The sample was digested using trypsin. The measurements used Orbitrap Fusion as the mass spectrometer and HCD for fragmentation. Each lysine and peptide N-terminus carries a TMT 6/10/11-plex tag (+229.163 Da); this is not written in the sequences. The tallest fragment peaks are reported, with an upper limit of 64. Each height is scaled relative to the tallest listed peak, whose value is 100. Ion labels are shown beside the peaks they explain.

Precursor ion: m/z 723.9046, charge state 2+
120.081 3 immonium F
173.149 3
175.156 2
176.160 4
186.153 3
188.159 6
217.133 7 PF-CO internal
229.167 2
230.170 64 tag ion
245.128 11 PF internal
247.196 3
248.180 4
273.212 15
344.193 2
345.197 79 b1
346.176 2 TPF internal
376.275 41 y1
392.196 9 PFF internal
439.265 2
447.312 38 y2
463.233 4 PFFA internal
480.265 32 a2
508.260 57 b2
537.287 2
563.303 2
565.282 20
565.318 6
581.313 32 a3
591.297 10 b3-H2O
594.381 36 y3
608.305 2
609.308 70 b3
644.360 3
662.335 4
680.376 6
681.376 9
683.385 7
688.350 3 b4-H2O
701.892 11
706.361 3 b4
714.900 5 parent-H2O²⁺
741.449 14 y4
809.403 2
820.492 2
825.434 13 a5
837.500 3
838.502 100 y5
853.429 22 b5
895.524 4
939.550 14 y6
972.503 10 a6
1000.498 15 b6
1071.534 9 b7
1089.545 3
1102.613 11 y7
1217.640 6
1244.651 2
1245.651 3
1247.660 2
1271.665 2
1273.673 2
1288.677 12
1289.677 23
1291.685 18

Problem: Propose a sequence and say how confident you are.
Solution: DYTPFFAK
Est. probability: 99%
Lower-ranked matches: none

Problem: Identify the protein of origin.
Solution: Uncharacterized protein, isoform M (CG8154, M9PF57), residues 1357 to 1364 (not unique: other genes encoding it, 8).

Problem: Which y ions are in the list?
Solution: y1, y2, y3, y4, y5, y6 and y7.